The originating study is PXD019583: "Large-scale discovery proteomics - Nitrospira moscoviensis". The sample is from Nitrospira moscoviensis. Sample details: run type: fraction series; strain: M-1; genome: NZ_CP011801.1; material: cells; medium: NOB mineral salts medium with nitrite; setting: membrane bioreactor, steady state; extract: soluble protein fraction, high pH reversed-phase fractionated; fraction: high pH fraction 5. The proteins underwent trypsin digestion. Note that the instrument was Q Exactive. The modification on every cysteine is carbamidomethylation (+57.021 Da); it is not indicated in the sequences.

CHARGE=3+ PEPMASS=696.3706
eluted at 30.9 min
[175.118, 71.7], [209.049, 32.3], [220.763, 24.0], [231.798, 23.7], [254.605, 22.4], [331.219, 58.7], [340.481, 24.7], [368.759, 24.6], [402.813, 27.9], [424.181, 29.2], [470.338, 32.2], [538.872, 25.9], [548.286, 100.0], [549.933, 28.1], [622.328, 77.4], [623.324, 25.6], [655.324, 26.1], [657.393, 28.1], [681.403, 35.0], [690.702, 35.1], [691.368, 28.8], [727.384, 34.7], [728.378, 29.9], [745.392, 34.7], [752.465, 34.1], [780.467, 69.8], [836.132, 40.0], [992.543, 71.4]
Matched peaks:
* 175.118 = y1
* 331.219 = y2
* 745.392 = y6
* 548.286 = y9^2
* 681.403 = b7
* 780.467 = b8
* 992.543 = b10
* 622.328 = b12^2
* 727.384 = y6-H2O
* 728.378 = y6-NH3
* 690.702 = prec-NH3^3
ID: RPAATLAVPDHNVPTTDRR [high, 90%]
Theoretical neutral mass: 2086.1032 Da
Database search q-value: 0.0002
From protein: 3-isopropylmalate dehydratase large subunit (leuC, A0A0K2GK01)
Observed mass: 2086.090 Da
Stretches of unproven order: R1-A7, P9-D10, H11-N12, P14-D17